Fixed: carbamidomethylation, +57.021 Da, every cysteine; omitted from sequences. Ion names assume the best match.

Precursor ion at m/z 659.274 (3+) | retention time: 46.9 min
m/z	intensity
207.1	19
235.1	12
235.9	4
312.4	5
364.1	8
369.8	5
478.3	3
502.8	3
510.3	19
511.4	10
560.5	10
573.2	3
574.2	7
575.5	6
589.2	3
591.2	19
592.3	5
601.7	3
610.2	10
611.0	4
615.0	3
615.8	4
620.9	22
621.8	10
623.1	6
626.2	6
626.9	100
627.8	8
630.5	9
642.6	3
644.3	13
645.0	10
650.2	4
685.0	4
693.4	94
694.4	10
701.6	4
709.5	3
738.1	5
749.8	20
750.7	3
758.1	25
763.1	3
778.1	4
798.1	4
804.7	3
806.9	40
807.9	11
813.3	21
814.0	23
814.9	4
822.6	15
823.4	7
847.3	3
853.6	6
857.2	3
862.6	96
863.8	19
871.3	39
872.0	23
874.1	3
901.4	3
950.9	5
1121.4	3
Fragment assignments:
ion	m/z
y4	510.3
y6++	369.8
y8++	502.8
y9++	560.5
y10++	610.2
y11++	693.4
y12++	749.8
y13++	806.9
y14++	871.3
y15+++	630.5
b2	235.1
b3	364.1
b5	591.2
b6	758.1
b7	857.2
y11-H3PO4++	644.3
y14-H3PO4++	822.6
b5-H2O	573.2
b5-NH3	574.2
a2 or y3++	207.1
parent-H3PO4+++	626.9
b5 13C	592.3
Top candidate: SFENIS(ph)VDS(ph)VDLPHEK
Confidence: confident
Intensity explained: 55%
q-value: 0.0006
Source protein: Rho GTPase-activating protein 29 (Arhgap29, Q8CGF1)
Observed mass: 1974.800 Da
Order taken from the database: S9-V10, D11-L12, P13-K16

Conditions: In terms of species, the sample is from Mus musculus. The sample: run type: fraction series; material: testis; extract: phosphopeptides, SCX-IMAC enrichment; fraction: 5. The proteins had been digested by trypsin. The instrument in this experiment was LTQ Orbitrap; ions were fragmented by CID. Fragment masses are of low resolution, good to about 0.5 m/z.